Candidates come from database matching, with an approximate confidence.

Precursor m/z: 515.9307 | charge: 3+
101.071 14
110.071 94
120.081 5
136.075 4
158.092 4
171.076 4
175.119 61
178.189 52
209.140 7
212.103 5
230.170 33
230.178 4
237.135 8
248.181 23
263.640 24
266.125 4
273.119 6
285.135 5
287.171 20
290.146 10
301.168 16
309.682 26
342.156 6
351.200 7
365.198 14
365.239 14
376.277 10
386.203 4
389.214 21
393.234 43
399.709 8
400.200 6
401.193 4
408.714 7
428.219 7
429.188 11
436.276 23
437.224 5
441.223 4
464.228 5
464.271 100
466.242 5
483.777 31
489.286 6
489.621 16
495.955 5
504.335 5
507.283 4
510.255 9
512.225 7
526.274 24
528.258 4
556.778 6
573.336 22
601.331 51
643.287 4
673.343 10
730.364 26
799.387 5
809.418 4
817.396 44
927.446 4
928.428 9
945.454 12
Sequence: (tmt)-YAHQSGFHVDR, probability 99%
Mass error: +1.0 ppm | Explained intensity: 75% | Bond coverage: 10 of 10 | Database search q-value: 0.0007 | From protein: Isoleucine--tRNA ligase, cytoplasmic (IARS1, P41252) | Location: 71-81 | Precursor neutral mass: 1544.770 Da | Residues the ladder does not order: none
Peaks accounted for: 101.071 (Q immonium); 110.071 (H immonium); 120.081 (F immonium); 136.075 (Y immonium); 158.092 (y1-NH3); 175.119 (y1); 209.140 (HV-CO internal); 230.170 (intact tag); 237.135 (HV internal); 263.640 (y4^2); 266.125 (HQ internal); 273.119 (y2-NH3); 285.135 (FH internal); 290.146 (y2); 301.168 (b3^2); 342.156 (GFH internal); 365.198 (b4^2); 365.239 (a1); 389.214 (y3); 393.234 (b1); 399.709 (b5-H2O^2); 400.200 (b5-NH3^2); 408.714 (b5^2); 428.219 (b6-H2O^2); 429.188 (SGFH internal); 436.276 (a2); 437.224 (b6^2); 441.223 (GFHV internal); 464.228 (y8-H2O^2); 464.271 (b2); 510.255 (precursor-NH3^3); 526.274 (y4); 573.336 (a3); 601.331 (b3); 673.343 (y5); 730.364 (y6); 799.387 (b5-NH3); 817.396 (y7); 927.446 (y8-H2O); 928.428 (y8-NH3); 945.454 (y8)

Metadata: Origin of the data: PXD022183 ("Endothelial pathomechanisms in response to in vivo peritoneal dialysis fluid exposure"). The sample comes from Homo sapiens. The study examines how exposure to conventional glucose-based peritoneal dialysis fluid changes the proteome of peritoneal vascular endothelium. Omental arterioles were micro-dissected from biopsies of children on peritoneal dialysis and of age-matched controls with normal renal function, then compared by TMT multiplexed proteomics; a parallel in vitro endothelial cell model tested dialysis fluid with and without alanyl-glutamine. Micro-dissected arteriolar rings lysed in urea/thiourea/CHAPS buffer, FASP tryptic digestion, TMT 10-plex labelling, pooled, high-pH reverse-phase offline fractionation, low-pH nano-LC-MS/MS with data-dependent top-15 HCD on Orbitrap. Proteins were proteolysed with trypsin. MS/MS on Q Exactive, fragmentation by HCD.